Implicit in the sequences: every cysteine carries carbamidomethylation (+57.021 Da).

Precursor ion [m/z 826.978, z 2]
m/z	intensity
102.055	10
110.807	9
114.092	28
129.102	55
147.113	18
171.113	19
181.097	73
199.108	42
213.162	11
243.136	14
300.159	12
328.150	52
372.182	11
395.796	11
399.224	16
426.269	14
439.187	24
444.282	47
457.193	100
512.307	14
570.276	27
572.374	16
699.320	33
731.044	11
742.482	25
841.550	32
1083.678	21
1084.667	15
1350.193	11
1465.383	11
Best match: (+42.01)-VGEEIEIVGIKPTVK (90%)
Formula: C75H129N17O24
Calculated monoisotopic mass: 1651.9396 Da
Matched intensity: 88%
Cleavages seen: 10 of 14
Protein match: Elongation factor Tu (tuf1, Q0K5Z9)
Protein positions: 241-255
Observed mass: 1651.941 Da
Assigned peaks: 102.055: Imm-E, 114.092: a1, 129.102: y1-H2O, 147.113: y1, 171.113: a2, 181.097: b2-H2O, 199.108: b2, 213.162: int. IV, 243.136: int. EI, 300.159: a3, 328.150: b3, 399.224: int. EIVG, 426.269: y4-H2O, 439.187: b4-H2O, 444.282: y4, 457.193: b4, 570.276: b5, 572.374: y5, 699.320: b6, 742.482: y7, 841.550: y8, 1083.678: y10

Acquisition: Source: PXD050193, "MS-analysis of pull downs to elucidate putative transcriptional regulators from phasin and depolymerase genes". The sample was prepared from Cupriavidus necator H16. Conditions of this sample: strain: Re2058/pCB113 (derived from H16); material: promoter pull-down eluate from crude protein extract; medium: mineral salts medium with canola oil and urea; treatment: promoter DNA pull-down. Peptides were produced with trypsin as the protease. Analysis was carried out on Q Exactive HF. The peak lists were processed by MaxQuant, which moves fragments of known charge to their 1+ m/z.